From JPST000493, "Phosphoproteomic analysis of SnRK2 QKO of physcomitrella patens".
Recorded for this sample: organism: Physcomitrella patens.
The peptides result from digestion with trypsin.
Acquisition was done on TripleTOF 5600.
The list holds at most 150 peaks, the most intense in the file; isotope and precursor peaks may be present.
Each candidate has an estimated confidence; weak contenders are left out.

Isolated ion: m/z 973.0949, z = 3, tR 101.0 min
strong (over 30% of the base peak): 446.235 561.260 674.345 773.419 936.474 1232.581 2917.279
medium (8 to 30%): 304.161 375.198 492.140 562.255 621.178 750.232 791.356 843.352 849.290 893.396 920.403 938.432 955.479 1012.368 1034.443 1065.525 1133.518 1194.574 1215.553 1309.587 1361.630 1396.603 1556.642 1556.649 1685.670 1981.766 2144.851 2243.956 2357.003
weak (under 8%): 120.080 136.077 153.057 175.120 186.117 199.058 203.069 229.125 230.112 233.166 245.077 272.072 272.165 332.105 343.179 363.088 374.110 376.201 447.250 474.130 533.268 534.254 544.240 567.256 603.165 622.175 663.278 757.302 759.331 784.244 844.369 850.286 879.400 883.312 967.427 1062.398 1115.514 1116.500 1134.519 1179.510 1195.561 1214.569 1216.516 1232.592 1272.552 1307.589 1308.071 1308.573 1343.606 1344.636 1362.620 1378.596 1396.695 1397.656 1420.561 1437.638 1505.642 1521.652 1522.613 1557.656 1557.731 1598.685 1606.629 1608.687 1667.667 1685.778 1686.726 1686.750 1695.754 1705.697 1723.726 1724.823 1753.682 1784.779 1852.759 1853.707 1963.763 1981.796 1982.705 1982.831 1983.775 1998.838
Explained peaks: y1 (175.120), y2 (304.161), y3 (375.198), y4 (446.235), y5 (561.260), y6 (674.345), y7 (773.419), y8 (936.474), y9 (1065.525), y9^2+ (533.268), y10 (1194.574), y11 (1309.587), y12 (1396.603), y13 (1556.649), y14 (1685.670), y14^2+ (843.352), y15 (1784.779), b5 (562.255), b8 (791.356), b9 (920.403), b10 (1034.443), b11 (1133.518), b12 (1232.581), b13 (1361.630), b14 (1521.652), b15 (1608.687), b16 (1723.726), b17 (1852.759), b18 (1981.796), b19 (2144.851), b20 (2243.956), b21 (2357.003), y12-H2O (1378.596), y14-H2O (1667.667), b5-H2O (544.240), b11-H2O (1115.514), b11-NH3 (1116.500), b12-H2O (1214.569), b12-NH3 (1215.553), b13-H2O (1343.606), b16-H2O (1705.697), b18-H2O (1963.763), a2 (233.166), a5 (534.254), prec-NH3^3+ (967.427), prec (2917.279), int. TGA (230.112), int. DE (245.077), int. EC(+57.02)SD (492.140), immonium F (120.080), immonium Y (136.077), y3 M+1 (376.201), b11 M+1 (1134.519), y13 M+1 (1557.656)
Leading candidate: FLDGETGAENVVEC(+57.02)SDEEYVLDAAER
Confidence in the match: 99%
Not ruled out: none in contention
PTMs: carbamidomethylation on C14
Theoretical neutral mass: 2916.2607 Da
Precursor error: +0.7 ppm
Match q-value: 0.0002
Neutral mass: 2916.263 Da
Peptide ends: one end was not made by the enzyme
Order not fixed by the main ion series: F1-E5, T6-A8